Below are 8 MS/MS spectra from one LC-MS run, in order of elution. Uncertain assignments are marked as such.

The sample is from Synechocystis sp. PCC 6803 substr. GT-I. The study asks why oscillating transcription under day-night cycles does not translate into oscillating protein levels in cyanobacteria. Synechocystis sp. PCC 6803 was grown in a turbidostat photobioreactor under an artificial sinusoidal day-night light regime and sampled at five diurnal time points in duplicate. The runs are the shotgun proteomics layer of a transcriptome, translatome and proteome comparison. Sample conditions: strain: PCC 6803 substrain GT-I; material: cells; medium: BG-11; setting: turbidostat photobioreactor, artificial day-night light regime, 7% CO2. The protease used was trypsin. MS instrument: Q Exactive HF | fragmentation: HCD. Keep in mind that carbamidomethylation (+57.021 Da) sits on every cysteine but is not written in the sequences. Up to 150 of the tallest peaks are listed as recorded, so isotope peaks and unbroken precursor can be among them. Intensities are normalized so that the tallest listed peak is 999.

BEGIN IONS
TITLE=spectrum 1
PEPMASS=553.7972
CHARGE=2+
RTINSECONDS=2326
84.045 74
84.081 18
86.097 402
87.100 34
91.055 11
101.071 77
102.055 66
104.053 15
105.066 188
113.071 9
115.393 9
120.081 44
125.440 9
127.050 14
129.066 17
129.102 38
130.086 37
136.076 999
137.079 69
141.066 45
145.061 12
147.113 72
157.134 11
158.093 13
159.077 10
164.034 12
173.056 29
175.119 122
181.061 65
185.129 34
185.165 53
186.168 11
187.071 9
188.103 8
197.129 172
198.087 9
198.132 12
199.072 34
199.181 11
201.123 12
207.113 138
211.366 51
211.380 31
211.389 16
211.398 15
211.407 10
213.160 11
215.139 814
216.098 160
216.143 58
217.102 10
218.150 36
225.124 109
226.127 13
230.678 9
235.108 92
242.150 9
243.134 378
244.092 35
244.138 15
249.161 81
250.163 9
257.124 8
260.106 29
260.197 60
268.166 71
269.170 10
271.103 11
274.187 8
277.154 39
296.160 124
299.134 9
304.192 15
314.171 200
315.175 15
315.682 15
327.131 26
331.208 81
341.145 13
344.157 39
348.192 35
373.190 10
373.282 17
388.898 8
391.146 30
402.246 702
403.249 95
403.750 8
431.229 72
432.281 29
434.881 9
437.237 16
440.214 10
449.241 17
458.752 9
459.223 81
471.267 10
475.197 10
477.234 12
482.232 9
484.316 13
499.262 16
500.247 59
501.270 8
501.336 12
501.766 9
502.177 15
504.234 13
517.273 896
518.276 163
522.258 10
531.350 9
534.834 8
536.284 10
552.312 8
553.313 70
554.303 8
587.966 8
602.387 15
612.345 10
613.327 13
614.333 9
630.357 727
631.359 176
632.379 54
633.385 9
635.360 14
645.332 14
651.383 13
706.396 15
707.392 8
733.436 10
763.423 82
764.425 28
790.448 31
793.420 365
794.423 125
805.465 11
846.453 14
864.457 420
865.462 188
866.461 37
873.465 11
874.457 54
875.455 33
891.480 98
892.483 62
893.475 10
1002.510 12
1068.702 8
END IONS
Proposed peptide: ELAYLN(deam)AGVR
Conf.: 0.99
Bonds covered: 8 of 9 | Residues whose order the peaks leave open: E1-L2
Peak annotations: 84.045 -> imm(E-H2O), 86.097 -> imm(L/I), 87.100 -> imm(L/I) M+1, 101.071 -> int. AG-CO, 102.055 -> a1, 129.066 -> int. AG, 136.076 -> imm(Y), 137.079 -> imm(Y) M+1, 157.134 -> int. LA-CO, 158.093 -> y1-NH3, 159.077 -> int. N(deam)A-CO, 175.119 -> y1, 185.129 -> int. LA, 187.071 -> int. N(deam)A, 207.113 -> int. AY-CO, 215.139 -> a2, 216.143 -> a2 M+1, 225.124 -> b2-H2O, 226.127 -> b2-H2O M+1, 235.108 -> int. AY, 243.134 -> b2, 244.092 -> int. N(deam)AG, 244.138 -> b2 M+1, 249.161 -> int. YL-CO, 250.163 -> int. YL-CO M+1, 274.187 -> y2, 277.154 -> int. YL, 296.160 -> b3-H2O, 314.171 -> b3, 315.175 -> b3 M+1, 315.682 -> y6²⁺, 331.208 -> y3, 348.192 -> int. LAY, 402.246 -> y4, 403.249 -> y4 M+1, 449.241 -> a4, 459.223 -> b4-H2O, 477.234 -> b4, 500.247 -> y5-NH3, 517.273 -> y5, 518.276 -> y5 M+1, 613.327 -> y6-NH3, 614.333 -> y6-NH3 M+1, 630.357 -> y6, 631.359 -> y6 M+1, 793.420 -> y7, 794.423 -> y7 M+1, 864.457 -> y8, 865.462 -> y8 M+1, 866.461 -> y8 M+2

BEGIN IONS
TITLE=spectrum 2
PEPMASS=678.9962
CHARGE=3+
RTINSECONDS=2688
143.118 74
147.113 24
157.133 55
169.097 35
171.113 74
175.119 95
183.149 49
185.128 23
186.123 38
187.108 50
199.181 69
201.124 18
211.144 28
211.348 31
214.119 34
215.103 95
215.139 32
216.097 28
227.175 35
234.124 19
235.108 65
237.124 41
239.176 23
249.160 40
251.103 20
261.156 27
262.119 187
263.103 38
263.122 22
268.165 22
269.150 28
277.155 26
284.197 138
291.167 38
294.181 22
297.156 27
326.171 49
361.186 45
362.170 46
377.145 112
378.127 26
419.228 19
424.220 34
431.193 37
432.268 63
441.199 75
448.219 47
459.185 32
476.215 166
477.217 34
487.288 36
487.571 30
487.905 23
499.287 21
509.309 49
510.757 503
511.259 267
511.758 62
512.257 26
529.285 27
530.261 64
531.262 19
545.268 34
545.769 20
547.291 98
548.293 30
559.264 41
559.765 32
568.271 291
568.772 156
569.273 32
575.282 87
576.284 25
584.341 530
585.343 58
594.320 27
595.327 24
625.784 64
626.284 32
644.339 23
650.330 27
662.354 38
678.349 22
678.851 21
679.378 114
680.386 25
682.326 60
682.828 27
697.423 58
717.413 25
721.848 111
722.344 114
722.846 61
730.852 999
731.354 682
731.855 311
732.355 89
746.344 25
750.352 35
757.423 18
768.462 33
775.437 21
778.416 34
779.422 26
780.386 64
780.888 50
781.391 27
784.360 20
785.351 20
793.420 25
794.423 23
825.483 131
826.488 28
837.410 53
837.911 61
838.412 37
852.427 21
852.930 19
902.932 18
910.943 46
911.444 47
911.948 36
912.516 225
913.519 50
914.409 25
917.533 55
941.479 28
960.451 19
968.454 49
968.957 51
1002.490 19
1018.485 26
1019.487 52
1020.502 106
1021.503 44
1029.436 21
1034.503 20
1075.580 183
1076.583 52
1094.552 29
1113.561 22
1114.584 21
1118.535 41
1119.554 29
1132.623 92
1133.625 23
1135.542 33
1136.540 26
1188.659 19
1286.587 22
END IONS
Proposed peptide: AVADNANELTGNLNQFADR as its M+2 isotope
Conf.: 0.25
Close rivals: something unlisted (confidence 0.75)
Peak annotations: 143.118 -> a2, 171.113 -> b2, 175.119 -> y1, 361.186 -> y3, 559.264 -> y10-H2O²⁺, 559.765 -> y10-H2O²⁺ M+1, 568.271 -> y10²⁺, 568.772 -> y10²⁺ M+1, 569.273 -> y10²⁺ M+2, 750.352 -> y6, 785.351 -> b8, 960.451 -> y8-NH3, 1034.503 -> y9, 1118.535 -> y10-NH3, 1135.542 -> y10, 1136.540 -> y10 M+1

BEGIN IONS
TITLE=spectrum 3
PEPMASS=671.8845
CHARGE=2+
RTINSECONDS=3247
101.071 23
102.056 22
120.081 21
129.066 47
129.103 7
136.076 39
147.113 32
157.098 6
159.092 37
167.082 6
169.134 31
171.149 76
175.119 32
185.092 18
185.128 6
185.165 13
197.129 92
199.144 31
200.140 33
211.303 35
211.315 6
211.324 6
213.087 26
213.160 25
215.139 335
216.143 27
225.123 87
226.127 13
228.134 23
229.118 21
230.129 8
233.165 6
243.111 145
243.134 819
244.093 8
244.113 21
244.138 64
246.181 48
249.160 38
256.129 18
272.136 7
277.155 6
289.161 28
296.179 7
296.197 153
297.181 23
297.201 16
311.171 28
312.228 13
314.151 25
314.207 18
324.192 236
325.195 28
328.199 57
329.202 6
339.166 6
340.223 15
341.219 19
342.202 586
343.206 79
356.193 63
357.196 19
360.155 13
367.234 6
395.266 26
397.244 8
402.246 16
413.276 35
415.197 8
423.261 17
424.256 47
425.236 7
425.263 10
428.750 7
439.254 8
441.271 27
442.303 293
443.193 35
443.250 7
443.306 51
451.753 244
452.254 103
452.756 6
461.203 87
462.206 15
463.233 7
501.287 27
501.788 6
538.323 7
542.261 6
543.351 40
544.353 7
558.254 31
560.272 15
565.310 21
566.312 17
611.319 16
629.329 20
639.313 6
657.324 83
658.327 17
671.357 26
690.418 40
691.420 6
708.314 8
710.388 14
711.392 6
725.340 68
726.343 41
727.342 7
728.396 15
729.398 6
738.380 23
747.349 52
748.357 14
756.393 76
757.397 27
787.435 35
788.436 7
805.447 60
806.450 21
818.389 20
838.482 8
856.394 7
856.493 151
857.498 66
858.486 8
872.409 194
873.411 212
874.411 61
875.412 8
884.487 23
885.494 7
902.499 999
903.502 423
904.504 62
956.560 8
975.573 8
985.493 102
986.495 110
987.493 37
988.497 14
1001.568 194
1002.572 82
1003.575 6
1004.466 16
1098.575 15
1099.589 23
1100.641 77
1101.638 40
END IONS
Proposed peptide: ELVVPS(fo)FTPVVK
Conf.: 0.90
Bonds covered: 9 of 11 | Residues whose order the peaks leave open: E1-L2, P9-V10
Peak annotations: 102.056 -> a1, 120.081 -> imm(F), 129.103 -> y1-H2O, 147.113 -> y1, 169.134 -> int. VP-CO, 171.149 -> int. VV-CO, 185.092 -> int. PS(fo)-CO, 185.165 -> int. LV-CO, 197.129 -> int. VP, 199.144 -> int. VV, 213.087 -> int. PS(fo), 213.160 -> int. LV, 215.139 -> a2, 216.143 -> a2 M+1, 225.123 -> b2-H2O, 226.127 -> b2-H2O M+1, 243.134 -> b2, 244.138 -> b2 M+1, 246.181 -> y2, 296.197 -> int. VVP, 297.201 -> int. VVP M+1, 312.228 -> int. LVV, 314.207 -> a3, 324.192 -> b3-H2O, 325.195 -> b3-H2O M+1, 342.202 -> b3, 343.206 -> b3 M+1, 360.155 -> int. PS(fo)F, 397.244 -> int. TPVV, 413.276 -> a4, 423.261 -> b4-H2O, 441.271 -> b4, 442.303 -> y4, 443.306 -> y4 M+1, 451.753 -> y8²⁺, 452.254 -> y8²⁺ M+1, 452.756 -> y8²⁺ M+2, 461.203 -> int. PS(fo)FT, 462.206 -> int. PS(fo)FT M+1, 501.287 -> y9²⁺, 501.788 -> y9²⁺ M+1, 538.323 -> b5, 543.351 -> y5, 544.353 -> y5 M+1, 558.254 -> int. PS(fo)FTP, 657.324 -> int. PS(fo)FTPV, 658.327 -> int. PS(fo)FTPV M+1, 690.418 -> y6, 691.420 -> y6 M+1, 787.435 -> y7-H2O, 788.436 -> y7-H2O M+1, 805.447 -> y7, 806.450 -> y7 M+1, 884.487 -> y8-H2O, 885.494 -> y8-H2O M+1, 902.499 -> y8, 903.502 -> y8 M+1, 904.504 -> y8 M+2, 1001.568 -> y9, 1002.572 -> y9 M+1, 1003.575 -> y9 M+2, 1100.641 -> y10, 1101.638 -> y10 M+1

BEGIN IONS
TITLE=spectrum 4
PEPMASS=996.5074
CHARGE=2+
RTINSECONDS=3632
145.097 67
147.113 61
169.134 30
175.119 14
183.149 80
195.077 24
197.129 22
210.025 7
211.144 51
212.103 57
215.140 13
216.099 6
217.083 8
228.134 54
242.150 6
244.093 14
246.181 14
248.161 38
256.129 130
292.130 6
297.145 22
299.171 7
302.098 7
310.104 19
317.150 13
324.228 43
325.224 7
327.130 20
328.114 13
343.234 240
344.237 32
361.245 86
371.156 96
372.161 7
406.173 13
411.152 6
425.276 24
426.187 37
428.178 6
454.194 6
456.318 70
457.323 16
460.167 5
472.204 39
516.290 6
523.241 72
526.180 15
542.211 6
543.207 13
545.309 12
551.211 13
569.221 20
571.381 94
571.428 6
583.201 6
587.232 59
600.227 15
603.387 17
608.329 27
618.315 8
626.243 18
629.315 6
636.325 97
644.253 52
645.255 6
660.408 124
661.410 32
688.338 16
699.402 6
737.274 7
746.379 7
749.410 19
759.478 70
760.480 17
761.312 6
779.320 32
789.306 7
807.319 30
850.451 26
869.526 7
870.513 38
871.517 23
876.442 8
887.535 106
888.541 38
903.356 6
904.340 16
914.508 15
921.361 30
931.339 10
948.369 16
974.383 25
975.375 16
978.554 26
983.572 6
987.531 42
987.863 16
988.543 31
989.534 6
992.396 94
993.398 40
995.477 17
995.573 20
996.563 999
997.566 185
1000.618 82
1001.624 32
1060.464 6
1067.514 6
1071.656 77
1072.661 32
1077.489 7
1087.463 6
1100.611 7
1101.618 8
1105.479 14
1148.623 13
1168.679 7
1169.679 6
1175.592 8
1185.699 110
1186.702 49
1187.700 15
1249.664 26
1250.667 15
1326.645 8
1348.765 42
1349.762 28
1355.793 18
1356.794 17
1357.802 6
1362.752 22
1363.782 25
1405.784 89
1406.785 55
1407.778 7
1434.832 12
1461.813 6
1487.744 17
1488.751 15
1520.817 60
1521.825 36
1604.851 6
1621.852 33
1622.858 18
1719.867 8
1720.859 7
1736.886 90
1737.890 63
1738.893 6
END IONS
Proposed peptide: (+26)-TQDTDGYNAIQVGFLPVK
Conf.: 0.85
Close rivals: something unlisted (confidence 0.15)
Bonds covered: 16 of 17 | Residues whose order the peaks leave open: T1-Q2
Peak annotations: 147.113 -> y1, 169.134 -> int. PV-CO, 183.149 -> int. LP-CO, 197.129 -> int. PV, 211.144 -> int. LP, 216.099 -> int. QD-CO, 217.083 -> int. DT, 228.134 -> a2, 242.150 -> int. IQ, 244.093 -> int. QD, 246.181 -> y2, 256.129 -> b2, 299.171 -> int. NAI, 325.224 -> y3-H2O, 343.234 -> y3, 344.237 -> y3 M+1, 371.156 -> b3, 372.161 -> b3 M+1, 406.173 -> int. GYNA, 454.194 -> b4-H2O, 456.318 -> y4, 457.323 -> y4 M+1, 460.167 -> int. QDTD, 472.204 -> b4, 569.221 -> b5-H2O, 587.232 -> b5, 603.387 -> y5, 626.243 -> b6-H2O, 644.253 -> b6, 645.255 -> b6 M+1, 660.408 -> y6, 661.410 -> y6 M+1, 759.478 -> y7, 760.480 -> y7 M+1, 779.320 -> a7, 789.306 -> b7-H2O, 807.319 -> b7, 870.513 -> y8-NH3, 871.517 -> y8-NH3 M+1, 887.535 -> y8, 888.541 -> y8 M+1, 903.356 -> b8-H2O, 904.340 -> b8-NH3, 921.361 -> b8, 974.383 -> b9-H2O, 992.396 -> b9, 993.398 -> b9 M+1, 1000.618 -> y9, 1001.624 -> y9 M+1, 1071.656 -> y10, 1072.661 -> y10 M+1, 1077.489 -> a10, 1087.463 -> b10-H2O, 1105.479 -> b10, 1168.679 -> y11-NH3, 1169.679 -> y11-NH3 M+1, 1185.699 -> y11, 1186.702 -> y11 M+1, 1187.700 -> y11 M+2, 1348.765 -> y12, 1349.762 -> y12 M+1, 1405.784 -> y13, 1406.785 -> y13 M+1, 1407.778 -> y13 M+2, 1520.817 -> y14, 1521.825 -> y14 M+1, 1621.852 -> y15, 1622.858 -> y15 M+1, 1719.867 -> y16-NH3, 1720.859 -> y16-NH3 M+1, 1736.886 -> y16, 1737.890 -> y16 M+1, 1738.893 -> y16 M+2

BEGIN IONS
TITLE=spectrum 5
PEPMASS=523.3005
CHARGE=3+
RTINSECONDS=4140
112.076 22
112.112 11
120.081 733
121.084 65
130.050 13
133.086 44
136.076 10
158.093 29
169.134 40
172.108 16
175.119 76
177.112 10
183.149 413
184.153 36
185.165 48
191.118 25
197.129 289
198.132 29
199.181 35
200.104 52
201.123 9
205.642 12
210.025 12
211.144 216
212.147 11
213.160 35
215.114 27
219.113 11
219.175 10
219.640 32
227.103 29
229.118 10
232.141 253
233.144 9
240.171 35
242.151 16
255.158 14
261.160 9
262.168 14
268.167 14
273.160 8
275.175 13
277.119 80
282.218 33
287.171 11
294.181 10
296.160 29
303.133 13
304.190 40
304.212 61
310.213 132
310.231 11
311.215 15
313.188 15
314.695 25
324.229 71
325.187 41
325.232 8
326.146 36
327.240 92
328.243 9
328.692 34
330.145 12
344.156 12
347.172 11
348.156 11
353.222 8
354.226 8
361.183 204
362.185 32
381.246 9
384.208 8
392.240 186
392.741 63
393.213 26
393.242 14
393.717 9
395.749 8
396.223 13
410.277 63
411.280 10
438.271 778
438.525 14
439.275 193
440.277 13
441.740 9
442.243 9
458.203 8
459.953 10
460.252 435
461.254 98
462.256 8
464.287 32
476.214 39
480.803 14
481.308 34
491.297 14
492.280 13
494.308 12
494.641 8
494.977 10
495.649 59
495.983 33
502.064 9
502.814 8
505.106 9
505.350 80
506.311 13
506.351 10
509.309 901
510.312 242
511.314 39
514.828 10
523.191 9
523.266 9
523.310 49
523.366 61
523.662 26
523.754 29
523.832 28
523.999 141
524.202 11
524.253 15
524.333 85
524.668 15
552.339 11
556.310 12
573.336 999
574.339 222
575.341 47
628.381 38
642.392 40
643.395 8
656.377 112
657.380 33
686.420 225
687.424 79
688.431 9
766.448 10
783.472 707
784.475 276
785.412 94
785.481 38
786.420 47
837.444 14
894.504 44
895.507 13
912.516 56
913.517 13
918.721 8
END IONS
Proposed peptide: (+26)-LGIQAFEPILVEGR
Conf.: 0.90
Bonds covered: 12 of 13 | Residues whose order the peaks leave open: L1-G2
Peak annotations: 112.112 -> a1, 120.081 -> imm(F), 121.084 -> imm(F) M+1, 158.093 -> y1-NH3, 169.134 -> a2, 172.108 -> int. QA-CO, 175.119 -> y1, 183.149 -> int. PI-CO, 184.153 -> int. PI-CO M+1, 185.165 -> int. LV-CO, 191.118 -> int. AF-CO, 197.129 -> b2, 198.132 -> b2 M+1, 200.104 -> int. QA, 201.123 -> int. VE-CO, 211.144 -> int. PI, 212.147 -> int. PI M+1, 213.160 -> int. LV, 215.114 -> y2-NH3, 219.113 -> int. AF, 227.103 -> int. EP, 229.118 -> int. VE, 232.141 -> y2, 233.144 -> y2 M+1, 242.151 -> int. IQ, 277.119 -> int. FE, 282.218 -> a3, 287.171 -> y5²⁺, 310.213 -> b3, 311.215 -> b3 M+1, 313.188 -> int. IQA, 324.229 -> int. PIL, 325.232 -> int. PIL M+1, 330.145 -> int. AFE-H2O, 344.156 -> y3-NH3, 347.172 -> int. QAF, 348.156 -> int. AFE, 361.183 -> y3, 362.185 -> y3 M+1, 392.240 -> y7²⁺, 392.741 -> y7²⁺ M+1, 393.242 -> y7²⁺ M+2, 410.277 -> a4, 411.280 -> a4 M+1, 438.271 -> b4, 439.275 -> b4 M+1, 440.277 -> b4 M+2, 442.243 -> y4-H2O, 460.252 -> y4, 461.254 -> y4 M+1, 462.256 -> y4 M+2, 476.214 -> int. QAFE, 491.297 -> b5-H2O, 492.280 -> b5-NH3, 509.309 -> b5, 510.312 -> b5 M+1, 511.314 -> b5 M+2, 552.339 -> int. PILVE, 556.310 -> y5-NH3, 573.336 -> y5, 574.339 -> y5 M+1, 575.341 -> y5 M+2, 628.381 -> a6, 656.377 -> b6, 657.380 -> b6 M+1, 686.420 -> y6, 687.424 -> y6 M+1, 688.431 -> y6 M+2, 766.448 -> y7-NH3, 783.472 -> y7, 784.475 -> y7 M+1, 785.481 -> y7 M+2, 894.504 -> y8-H2O, 895.507 -> y8-H2O M+1, 912.516 -> y8, 913.517 -> y8 M+1

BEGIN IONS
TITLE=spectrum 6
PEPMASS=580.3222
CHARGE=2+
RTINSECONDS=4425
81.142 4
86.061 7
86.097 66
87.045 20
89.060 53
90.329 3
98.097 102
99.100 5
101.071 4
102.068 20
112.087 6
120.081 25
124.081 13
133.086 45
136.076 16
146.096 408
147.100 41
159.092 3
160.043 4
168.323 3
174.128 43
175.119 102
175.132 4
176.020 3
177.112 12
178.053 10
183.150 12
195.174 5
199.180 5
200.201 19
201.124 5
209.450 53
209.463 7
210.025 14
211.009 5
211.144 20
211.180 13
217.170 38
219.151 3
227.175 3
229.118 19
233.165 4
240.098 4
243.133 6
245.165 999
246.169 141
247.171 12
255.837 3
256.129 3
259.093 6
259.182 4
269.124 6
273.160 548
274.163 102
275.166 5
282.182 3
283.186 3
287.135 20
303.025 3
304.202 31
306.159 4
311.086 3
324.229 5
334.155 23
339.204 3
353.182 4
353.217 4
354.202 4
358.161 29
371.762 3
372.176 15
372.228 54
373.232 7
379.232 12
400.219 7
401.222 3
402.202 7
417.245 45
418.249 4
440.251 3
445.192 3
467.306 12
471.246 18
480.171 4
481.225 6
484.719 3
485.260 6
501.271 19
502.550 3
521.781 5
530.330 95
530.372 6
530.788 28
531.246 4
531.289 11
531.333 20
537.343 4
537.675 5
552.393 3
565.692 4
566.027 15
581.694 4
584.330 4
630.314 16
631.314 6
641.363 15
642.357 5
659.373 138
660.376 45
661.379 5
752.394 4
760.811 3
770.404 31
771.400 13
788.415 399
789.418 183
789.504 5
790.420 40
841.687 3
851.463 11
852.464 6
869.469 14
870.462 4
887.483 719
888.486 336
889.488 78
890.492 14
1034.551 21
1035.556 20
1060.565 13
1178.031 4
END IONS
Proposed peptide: (+26)-VFVEELIER
Conf.: 0.65
Close rivals: something unlisted (confidence 0.35)
Peak annotations: 86.097 -> imm(L/I), 98.097 -> a1, 99.100 -> a1 M+1, 112.087 -> imm(R-NH3), 120.081 -> imm(F), 175.119 -> y1, 199.180 -> int. LI-CO, 201.124 -> int. VE-CO, 227.175 -> int. LI, 229.118 -> int. VE, 243.133 -> int. EL, 245.165 -> a2, 246.169 -> a2 M+1, 247.171 -> a2 M+2, 259.093 -> int. EE, 273.160 -> b2, 274.163 -> b2 M+1, 275.166 -> b2 M+2, 287.135 -> y2-NH3, 358.161 -> int. VEE, 372.176 -> int. EEL, 372.228 -> b3, 373.232 -> b3 M+1, 400.219 -> y3-NH3, 401.222 -> y3-NH3 M+1, 417.245 -> y3, 418.249 -> y3 M+1, 471.246 -> int. VEEL, 485.260 -> int. EELI, 501.271 -> b4, 530.330 -> y4, 630.314 -> b5, 631.314 -> b5 M+1, 641.363 -> y5-H2O, 659.373 -> y5, 660.376 -> y5 M+1, 661.379 -> y5 M+2, 770.404 -> y6-H2O, 771.400 -> y6-H2O M+1, 788.415 -> y6, 789.418 -> y6 M+1, 790.420 -> y6 M+2, 869.469 -> y7-H2O, 887.483 -> y7, 888.486 -> y7 M+1, 889.488 -> y7 M+2, 890.492 -> y7 M+3, 1034.551 -> y8, 1035.556 -> y8 M+1

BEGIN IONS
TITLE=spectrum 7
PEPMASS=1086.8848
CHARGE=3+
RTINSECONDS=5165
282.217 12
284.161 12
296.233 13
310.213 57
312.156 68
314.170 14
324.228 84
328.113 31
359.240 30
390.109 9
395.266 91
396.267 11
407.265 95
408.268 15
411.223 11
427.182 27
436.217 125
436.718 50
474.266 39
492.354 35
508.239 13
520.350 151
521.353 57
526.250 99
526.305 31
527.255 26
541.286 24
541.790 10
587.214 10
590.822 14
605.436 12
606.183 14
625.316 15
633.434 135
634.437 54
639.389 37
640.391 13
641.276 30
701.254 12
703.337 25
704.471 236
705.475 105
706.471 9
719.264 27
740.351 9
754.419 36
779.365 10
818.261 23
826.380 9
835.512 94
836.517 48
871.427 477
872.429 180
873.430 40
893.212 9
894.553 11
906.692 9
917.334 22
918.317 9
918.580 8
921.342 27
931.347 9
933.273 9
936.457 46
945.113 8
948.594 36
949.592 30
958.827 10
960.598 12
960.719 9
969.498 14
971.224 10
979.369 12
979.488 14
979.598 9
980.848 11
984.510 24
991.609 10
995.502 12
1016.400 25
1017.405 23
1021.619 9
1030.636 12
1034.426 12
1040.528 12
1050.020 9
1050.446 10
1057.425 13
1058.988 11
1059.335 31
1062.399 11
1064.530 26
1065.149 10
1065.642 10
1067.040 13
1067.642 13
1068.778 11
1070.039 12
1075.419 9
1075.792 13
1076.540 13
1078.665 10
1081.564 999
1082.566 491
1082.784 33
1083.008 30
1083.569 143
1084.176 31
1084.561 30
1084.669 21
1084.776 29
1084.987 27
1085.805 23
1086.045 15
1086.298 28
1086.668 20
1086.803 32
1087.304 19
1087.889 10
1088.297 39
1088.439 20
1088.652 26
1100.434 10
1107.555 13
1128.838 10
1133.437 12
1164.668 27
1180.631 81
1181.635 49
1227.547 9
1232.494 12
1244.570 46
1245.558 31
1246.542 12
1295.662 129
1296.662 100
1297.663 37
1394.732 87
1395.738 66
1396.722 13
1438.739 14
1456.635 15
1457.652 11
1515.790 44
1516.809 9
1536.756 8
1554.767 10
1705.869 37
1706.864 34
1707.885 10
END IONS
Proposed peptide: (+26)-LGIPIIAMLDTNCDPDVVDVPIPANDDAIR
Conf.: 0.90
Bonds covered: 19 of 29 | Residues whose order the peaks leave open: L1-I3, D10-T11, N12-C13, P15-V17, P23-A24, N25-D26, A28-R30
Peak annotations: 282.217 -> a3, 310.213 -> b3, 312.156 -> int. PDV, 314.170 -> int. DVV, 324.228 -> int. IPI, 328.113 -> int. DPD, 359.240 -> y3, 390.109 -> int. NCD, 395.266 -> int. PIIA, 396.267 -> int. PIIA M+1, 407.265 -> b4, 408.268 -> b4 M+1, 411.223 -> int. PDVV, 427.182 -> int. DPDV, 436.217 -> y8²⁺, 436.718 -> y8²⁺ M+1, 474.266 -> y4, 492.354 -> a5, 520.350 -> b5, 521.353 -> b5 M+1, 526.250 -> int. PDVVD, 526.305 -> int. PIIAM, 527.255 -> int. PDVVD M+1, 541.286 -> y10²⁺, 541.790 -> y10²⁺ M+1, 590.822 -> y11²⁺, 605.436 -> a6, 625.316 -> int. PDVVDV, 633.434 -> b6, 634.437 -> b6 M+1, 639.389 -> int. PIIAML, 640.391 -> int. PIIAML M+1, 703.337 -> y6, 704.471 -> b7, 705.475 -> b7 M+1, 835.512 -> b8, 836.517 -> b8 M+1, 871.427 -> y8, 872.429 -> y8 M+1, 873.430 -> y8 M+2, 948.594 -> b9, 949.592 -> b9 M+1, 984.510 -> y9, 1064.530 -> y10-NH3, 1081.564 -> y10, 1082.566 -> y10 M+1, 1083.569 -> y10 M+2, 1164.668 -> b11, 1180.631 -> y11, 1181.635 -> y11 M+1, 1295.662 -> y12, 1296.662 -> y12 M+1, 1297.663 -> y12 M+2, 1394.732 -> y13, 1395.738 -> y13 M+1, 1438.739 -> b13, 1536.756 -> b14-NH3, 1705.869 -> y16, 1706.864 -> y16 M+1

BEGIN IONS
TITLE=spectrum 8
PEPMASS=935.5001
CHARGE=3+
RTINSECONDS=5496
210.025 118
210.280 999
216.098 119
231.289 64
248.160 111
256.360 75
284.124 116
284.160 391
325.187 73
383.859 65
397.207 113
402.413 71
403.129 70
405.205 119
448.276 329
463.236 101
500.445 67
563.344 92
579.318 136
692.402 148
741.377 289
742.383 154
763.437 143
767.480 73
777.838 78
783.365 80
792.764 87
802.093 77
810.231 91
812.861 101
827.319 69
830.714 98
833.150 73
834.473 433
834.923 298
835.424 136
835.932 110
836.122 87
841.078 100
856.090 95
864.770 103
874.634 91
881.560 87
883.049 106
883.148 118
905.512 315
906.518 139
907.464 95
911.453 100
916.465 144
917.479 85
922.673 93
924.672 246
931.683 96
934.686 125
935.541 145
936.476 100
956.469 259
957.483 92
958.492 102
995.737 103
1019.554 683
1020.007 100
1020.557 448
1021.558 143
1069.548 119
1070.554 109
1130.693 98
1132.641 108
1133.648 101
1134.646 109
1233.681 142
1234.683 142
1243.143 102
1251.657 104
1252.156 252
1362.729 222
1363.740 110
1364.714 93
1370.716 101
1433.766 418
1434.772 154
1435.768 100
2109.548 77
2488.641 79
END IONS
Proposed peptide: TSIPN(deam)AISSAVSQIAETLNAAAIMSLTK as its M+1 isotope
Conf.: 0.75
Close rivals: TSIPNAISSAVSQ(deam)IAETLNAAAIMSLTK as its M+1 isotope (confidence 0.15)
Peak annotations (first sequence): 248.160 -> y2, 284.124 -> int. PN(deam)A, 284.160 -> b3-H2O, 397.207 -> int. IPN(deam)A, 448.276 -> y4, 579.318 -> y5, 692.402 -> y6, 763.437 -> y7, 834.473 -> y8, 905.512 -> y9, 906.518 -> y9 M+1, 1019.554 -> y10, 1020.557 -> y10 M+1, 1021.558 -> y10 M+2, 1132.641 -> y11, 1133.648 -> y11 M+1, 1134.646 -> y11 M+2, 1233.681 -> y12, 1234.683 -> y12 M+1, 1243.143 -> y25-NH3²⁺, 1251.657 -> y25²⁺, 1252.156 -> y25²⁺ M+1, 1362.729 -> y13, 1363.740 -> y13 M+1, 1370.716 -> b14, 1433.766 -> y14, 1434.772 -> y14 M+1, 1435.768 -> y14 M+2